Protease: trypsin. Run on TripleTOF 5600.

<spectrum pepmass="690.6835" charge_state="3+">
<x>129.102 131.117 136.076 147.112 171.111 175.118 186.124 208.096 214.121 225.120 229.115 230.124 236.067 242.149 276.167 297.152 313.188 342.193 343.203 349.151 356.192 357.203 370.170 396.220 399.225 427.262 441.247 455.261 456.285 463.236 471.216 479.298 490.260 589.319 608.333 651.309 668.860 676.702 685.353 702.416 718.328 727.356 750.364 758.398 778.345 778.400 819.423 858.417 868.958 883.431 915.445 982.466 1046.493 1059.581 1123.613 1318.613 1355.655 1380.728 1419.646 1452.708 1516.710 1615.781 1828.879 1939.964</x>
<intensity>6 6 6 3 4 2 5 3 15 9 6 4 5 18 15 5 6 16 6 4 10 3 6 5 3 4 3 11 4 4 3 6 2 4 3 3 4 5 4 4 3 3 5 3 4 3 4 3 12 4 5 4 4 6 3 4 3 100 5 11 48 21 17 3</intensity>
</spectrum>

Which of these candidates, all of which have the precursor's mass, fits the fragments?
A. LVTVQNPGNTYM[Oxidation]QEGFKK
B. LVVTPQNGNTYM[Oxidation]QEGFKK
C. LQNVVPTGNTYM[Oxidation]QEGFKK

LQNVVPTGNTYM[Oxidation]QEGFKK (C). Matched ions (b and y): 6 for A, 6 for B and 13 for C.

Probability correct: 99%
Assigned peaks:
m/z 147.11: y1
m/z 479.30: y4
m/z 608.33: y5
m/z 883.43: y7
m/z 1046.49: y8
m/z 1318.61: y11
m/z 1419.65: y12
m/z 1516.71: y13
m/z 1615.78: y14
m/z 1828.88: y16
m/z 242.15: b2
m/z 356.19: b3
m/z 455.26: b4
m/z 129.10: y1-H2O
m/z 1355.66: y12-CH4SO
m/z 1452.71: y13-CH4SO
m/z 225.12: b2-NH3
m/z 427.26: a4
m/z 313.19: NVV internal
m/z 370.17: PTGN internal
m/z 441.25: QNVV internal
m/z 471.22: PTGNT internal
m/z 136.08: Imm-Y